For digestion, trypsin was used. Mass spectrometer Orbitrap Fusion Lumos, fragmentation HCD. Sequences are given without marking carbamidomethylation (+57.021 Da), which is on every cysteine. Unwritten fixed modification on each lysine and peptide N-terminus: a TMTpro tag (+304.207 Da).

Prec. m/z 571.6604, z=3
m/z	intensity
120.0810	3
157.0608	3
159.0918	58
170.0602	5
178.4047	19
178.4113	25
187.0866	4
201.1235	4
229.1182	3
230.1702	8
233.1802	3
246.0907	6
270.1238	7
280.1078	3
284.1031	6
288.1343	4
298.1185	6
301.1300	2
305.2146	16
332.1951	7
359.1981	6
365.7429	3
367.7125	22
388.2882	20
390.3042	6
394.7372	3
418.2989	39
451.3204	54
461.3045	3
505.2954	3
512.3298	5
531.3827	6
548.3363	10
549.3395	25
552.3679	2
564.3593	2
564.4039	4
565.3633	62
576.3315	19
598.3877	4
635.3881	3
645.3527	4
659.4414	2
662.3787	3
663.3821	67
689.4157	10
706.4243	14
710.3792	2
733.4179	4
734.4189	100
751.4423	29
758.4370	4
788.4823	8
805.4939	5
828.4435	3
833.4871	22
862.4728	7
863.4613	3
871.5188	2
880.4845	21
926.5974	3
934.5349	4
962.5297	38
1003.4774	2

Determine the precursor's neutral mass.
That works out to 1711.959 Da: (m/z − 1.00728) × 3.

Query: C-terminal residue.
Lysine [K].

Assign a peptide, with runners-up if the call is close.
* IMNAVEWNK [99%]

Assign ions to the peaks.
159.0918  imm. W
201.1235  VE-CO internal
229.1182  VE internal
246.0907  MN internal
301.1300  WN internal
305.2146  tag ion
367.7125  y3-NH3++
390.3042  a1
418.2989  b1
451.3204  y1
548.3363  y2-NH3
549.3395  b2
565.3633  y2
635.3881  a3
663.3821  b3
706.4243  a4
734.4189  b4
751.4423  y3
805.4939  a5
833.4871  b5
862.4728  y4-H2O
863.4613  y4-NH3
880.4845  y4
934.5349  a6
962.5297  b6

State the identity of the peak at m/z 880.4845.
The peak at m/z 880.4845 belongs to y4, i.e. the last 4 residues (EWNK), charge 1+.

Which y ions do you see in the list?
y1, y2, y3 and y4.

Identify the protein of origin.
eIF5-mimic protein 1 (BZW2, Q9Y6E2), residues 301 to 309.